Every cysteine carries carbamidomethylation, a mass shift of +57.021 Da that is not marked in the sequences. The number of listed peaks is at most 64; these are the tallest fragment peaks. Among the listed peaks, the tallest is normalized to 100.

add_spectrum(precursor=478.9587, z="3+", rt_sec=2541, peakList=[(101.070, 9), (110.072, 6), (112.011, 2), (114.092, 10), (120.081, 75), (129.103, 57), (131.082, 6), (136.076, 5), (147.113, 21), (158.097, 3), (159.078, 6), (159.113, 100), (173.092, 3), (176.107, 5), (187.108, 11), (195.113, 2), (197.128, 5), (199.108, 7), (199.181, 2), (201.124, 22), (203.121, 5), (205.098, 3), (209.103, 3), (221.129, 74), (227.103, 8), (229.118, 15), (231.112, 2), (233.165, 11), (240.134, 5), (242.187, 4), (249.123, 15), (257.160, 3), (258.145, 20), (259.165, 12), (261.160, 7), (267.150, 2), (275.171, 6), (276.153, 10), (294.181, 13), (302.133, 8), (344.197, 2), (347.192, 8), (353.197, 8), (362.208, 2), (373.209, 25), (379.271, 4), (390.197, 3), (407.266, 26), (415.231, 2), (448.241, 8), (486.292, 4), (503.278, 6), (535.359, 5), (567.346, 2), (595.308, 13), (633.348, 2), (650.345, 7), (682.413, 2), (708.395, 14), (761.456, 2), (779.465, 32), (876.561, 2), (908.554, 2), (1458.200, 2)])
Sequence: SVDIIKPPVIPEK 99%
Modifications: none
Calculated monoisotopic mass: 1433.8494 Da
Intensity explained: 44%
Cleavages seen: 8 of 12
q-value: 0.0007
Observed mass: 1433.854 Da
Order not shown by the fragments: S1-V2, I4-K6, P8-V9
Ion assignments: {"a2+": 159.113, "y1-H2O+": 129.103, "y7+": 779.465, "internal PPVI": 407.266, "y3+": 373.209, "y1+": 147.113, "y2-H2O+": 258.145, "internal PPV": 294.181, "b2+": 187.108, "y2+": 276.153, "b3+": 302.133, "y4+": 486.292, "y6+": 682.413, "y5-H2O+": 567.346, "y7-H2O+": 761.456}

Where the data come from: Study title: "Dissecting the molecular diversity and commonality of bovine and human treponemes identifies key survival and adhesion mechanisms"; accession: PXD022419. Experimental condition: organism: Treponema pedis; material: cell pellet. enzyme=trypsin. Recorded on Q Exactive.